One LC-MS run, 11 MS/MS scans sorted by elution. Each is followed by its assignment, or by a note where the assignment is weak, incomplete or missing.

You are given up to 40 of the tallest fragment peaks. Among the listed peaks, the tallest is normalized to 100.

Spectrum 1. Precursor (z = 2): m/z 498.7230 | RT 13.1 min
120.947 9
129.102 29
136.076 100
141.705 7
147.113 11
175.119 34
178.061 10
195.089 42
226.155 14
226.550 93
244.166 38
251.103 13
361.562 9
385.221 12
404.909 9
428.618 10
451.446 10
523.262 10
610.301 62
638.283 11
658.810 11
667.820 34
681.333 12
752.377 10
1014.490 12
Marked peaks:
136.08 → imm Y
175.12 → y1+
523.26 → y4+
610.30 → y5+
681.33 → y6+
752.38 → y7+
Possible sequences: {"EDAASNYAR": "high, 99%"}
Explained intensity: 37%
Neutral mass: 995.431 Da

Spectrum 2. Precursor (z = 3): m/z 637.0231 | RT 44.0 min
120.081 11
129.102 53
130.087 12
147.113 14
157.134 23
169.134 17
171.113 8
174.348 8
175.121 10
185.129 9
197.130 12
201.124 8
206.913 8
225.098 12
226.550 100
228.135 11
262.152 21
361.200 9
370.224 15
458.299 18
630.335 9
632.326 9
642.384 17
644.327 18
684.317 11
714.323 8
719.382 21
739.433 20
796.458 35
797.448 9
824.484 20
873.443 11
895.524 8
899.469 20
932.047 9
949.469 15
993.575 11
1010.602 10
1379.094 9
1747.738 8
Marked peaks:
129.10 → y1-H2O+
130.09 → y1-NH3+
147.11 → y1+
370.22 → y7++
458.30 → y4+
630.34 → b6-H2O+
642.38 → y6+
719.38 → b7+
739.43 → y7+
796.46 → y8+
895.52 → y9+
899.47 → b9-H2O+
Possible sequences: {"NPVHSIAPTPVGPPSPTIK": "fairly high, 90%"}
Explained intensity: 37%
Neutral mass: 1908.047 Da

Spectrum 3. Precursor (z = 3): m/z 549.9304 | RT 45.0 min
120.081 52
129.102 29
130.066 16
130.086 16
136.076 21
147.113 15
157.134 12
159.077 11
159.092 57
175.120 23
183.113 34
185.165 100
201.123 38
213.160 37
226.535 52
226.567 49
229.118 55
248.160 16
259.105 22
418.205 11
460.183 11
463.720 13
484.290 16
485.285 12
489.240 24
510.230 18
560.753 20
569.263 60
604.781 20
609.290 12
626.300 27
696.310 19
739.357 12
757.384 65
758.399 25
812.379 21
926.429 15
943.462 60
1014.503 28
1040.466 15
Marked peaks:
120.08 → imm F
129.10 → y1-H2O+
130.09 → y1-NH3+
147.11 → y1+
159.09 → imm W
201.12 → a2+
229.12 → b2+
248.16 → y2+
259.11 → internal-SGN
460.18 → internal-WGSE
463.72 → y8-NH3++
484.29 → y4+
757.38 → y7+
926.43 → y8-NH3+
943.46 → y8+
1014.50 → y9+
Possible sequences: {"LDSGNFAWGSEHVTK": "high, 99%"}
Explained intensity: 44%
Neutral mass: 1646.769 Da

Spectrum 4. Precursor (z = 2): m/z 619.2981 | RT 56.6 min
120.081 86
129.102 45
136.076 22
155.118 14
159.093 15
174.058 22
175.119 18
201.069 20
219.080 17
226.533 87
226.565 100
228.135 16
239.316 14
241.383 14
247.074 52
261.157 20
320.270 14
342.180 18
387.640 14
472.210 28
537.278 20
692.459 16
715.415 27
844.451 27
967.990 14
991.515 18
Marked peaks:
120.08 → imm F
129.10 → y1-H2O+
219.08 → a2+
247.07 → b2+
261.16 → y2+
715.42 → y6+
844.45 → y7+
991.52 → y8+
Possible sequences: {"MDFEINNINK": "fairly high, 90%"}
Explained intensity: 39%
Neutral mass: 1236.582 Da

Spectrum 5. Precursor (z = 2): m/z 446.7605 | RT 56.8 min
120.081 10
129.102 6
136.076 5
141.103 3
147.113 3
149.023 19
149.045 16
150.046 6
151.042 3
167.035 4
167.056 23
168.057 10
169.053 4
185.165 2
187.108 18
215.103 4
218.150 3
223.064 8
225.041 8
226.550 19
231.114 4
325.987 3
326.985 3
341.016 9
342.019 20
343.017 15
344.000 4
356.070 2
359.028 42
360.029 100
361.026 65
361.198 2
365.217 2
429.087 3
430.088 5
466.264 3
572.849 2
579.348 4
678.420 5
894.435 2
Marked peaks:
120.08 → imm F
129.10 → y1-H2O+
147.11 → y1+
187.11 → a2+
215.10 → b2+
218.15 → y2+
365.22 → y3+
466.26 → y4+
579.35 → y5+
678.42 → y6+
Possible sequences: {"DVVLTFAK": "medium, 65%", "DVVITFAK": "very low, 20%"}
Mass alone cannot separate the I and L versions.
Neutral mass: 891.506 Da

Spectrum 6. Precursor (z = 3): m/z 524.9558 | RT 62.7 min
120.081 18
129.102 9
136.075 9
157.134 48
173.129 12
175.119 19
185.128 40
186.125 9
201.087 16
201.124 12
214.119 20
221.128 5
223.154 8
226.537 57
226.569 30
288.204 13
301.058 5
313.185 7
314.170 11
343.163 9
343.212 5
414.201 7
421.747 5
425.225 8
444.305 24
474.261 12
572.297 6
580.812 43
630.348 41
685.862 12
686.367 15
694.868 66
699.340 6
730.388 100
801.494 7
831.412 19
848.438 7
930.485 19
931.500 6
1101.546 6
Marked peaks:
157.13 → a2+
175.12 → y1+
185.13 → b2+
186.13 → internal-VN-CO
201.09 → internal-AE
214.12 → internal-VN
288.20 → y2+
313.19 → internal-VNV
314.17 → b3+
343.16 → internal-EVN
414.20 → internal-AEVN
444.31 → y3+
474.26 → y8++
572.30 → y10-NH3++
580.81 → y10++
630.35 → y11++
685.86 → y12-H2O++
686.37 → y12-NH3++
694.87 → y12++
730.39 → y13++
831.41 → y7-NH3+
848.44 → y7+
930.49 → y8-NH3+
Possible sequences: {"IAEVNVVSAMDRLR": "high, 99%"}
Explained intensity: 73%
Neutral mass: 1571.846 Da

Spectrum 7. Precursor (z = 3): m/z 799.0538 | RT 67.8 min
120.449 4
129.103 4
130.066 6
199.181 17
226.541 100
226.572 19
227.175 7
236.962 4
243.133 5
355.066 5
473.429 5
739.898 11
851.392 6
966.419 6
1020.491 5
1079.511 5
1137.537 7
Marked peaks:
199.18 → a2+
227.18 → b2+
851.39 → y7+
966.42 → y8+
1079.51 → y9+
Possible sequences: {"LLELEM[Oxidation]EAQDKLDSQEQGFR": "low, 60%", "none of these": "low, 40%"}
Neutral mass: 2394.140 Da

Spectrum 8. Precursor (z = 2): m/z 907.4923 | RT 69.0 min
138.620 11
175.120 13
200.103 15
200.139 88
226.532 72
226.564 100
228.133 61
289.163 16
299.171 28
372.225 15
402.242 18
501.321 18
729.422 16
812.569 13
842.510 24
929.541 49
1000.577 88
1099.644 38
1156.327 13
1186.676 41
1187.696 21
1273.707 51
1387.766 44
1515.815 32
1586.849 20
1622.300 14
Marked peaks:
175.12 → y1+
200.10 → internal-AQ
200.14 → a2+
228.13 → b2+
289.16 → y2+
299.17 → b3+
402.24 → y3+
501.32 → y4+
729.42 → y6+
842.51 → y7+
929.54 → y8+
1000.58 → y9+
1099.64 → y10+
1186.68 → y11+
1273.71 → y12+
1387.77 → y13+
1515.82 → y14+
1586.85 → y15+
Possible sequences: {"NIAQNSSVASIEVVINR": "high, 99%"}
Explained intensity: 72%
Neutral mass: 1812.970 Da

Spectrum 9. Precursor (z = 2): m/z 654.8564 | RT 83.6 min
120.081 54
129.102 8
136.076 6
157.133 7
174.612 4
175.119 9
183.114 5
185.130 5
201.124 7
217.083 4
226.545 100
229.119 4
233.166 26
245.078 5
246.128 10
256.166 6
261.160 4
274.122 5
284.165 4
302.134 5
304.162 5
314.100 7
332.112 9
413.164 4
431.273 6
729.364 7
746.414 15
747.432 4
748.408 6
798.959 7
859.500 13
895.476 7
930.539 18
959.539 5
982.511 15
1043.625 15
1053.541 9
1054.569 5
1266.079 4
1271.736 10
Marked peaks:
120.08 → imm F
175.12 → y1+
256.17 → b3+
748.41 → y6+
895.48 → y7+
982.51 → y8+
1053.54 → y9+
Possible sequences: {"AALASFLNQAFR": "fairly high, 90%"}
Explained intensity: 24%
Neutral mass: 1307.698 Da

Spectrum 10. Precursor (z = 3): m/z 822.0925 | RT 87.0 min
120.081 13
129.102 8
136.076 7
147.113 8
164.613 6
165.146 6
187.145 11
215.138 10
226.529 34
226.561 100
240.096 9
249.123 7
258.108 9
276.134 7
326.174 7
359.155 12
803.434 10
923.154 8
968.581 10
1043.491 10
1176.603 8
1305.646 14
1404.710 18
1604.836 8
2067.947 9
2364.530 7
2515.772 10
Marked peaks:
120.08 → imm F
129.10 → y1-H2O+
136.08 → imm Y
147.11 → y1+
164.61 → y3-NH3++
187.15 → a2+
215.14 → b2+
326.17 → b3-H2O+
1176.60 → y10+
1305.65 → y11+
1404.71 → y12+
1604.84 → y14+
Possible sequences: {"ITEQIFQSIVESDSHLEYVVK": "fairly high, 90%"}
Explained intensity: 33%
Neutral mass: 2463.256 Da

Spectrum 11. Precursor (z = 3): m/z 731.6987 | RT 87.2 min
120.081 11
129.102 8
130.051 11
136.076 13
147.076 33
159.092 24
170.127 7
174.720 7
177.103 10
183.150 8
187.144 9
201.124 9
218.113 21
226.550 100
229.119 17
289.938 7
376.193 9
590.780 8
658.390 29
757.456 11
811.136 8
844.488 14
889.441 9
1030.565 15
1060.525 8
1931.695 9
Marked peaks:
120.08 → imm F
159.09 → imm W
201.12 → a2+
229.12 → b2+
376.19 → b3+
658.39 → y6+
757.46 → y7+
844.49 → y8+
1030.57 → y9+
Possible sequences: {"VEFVSAC[Carbamidomethyl]NNAAWSVGEIALR": "fairly high, 90%"}
Explained intensity: 33%
Neutral mass: 2192.074 Da

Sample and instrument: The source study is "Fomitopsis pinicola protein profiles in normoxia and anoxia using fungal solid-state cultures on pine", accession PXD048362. Sample source (organism): Fomitopsis pinicola. The protease used was trypsin. Measurements were performed with Orbitrap Exploris 480 as the instrument.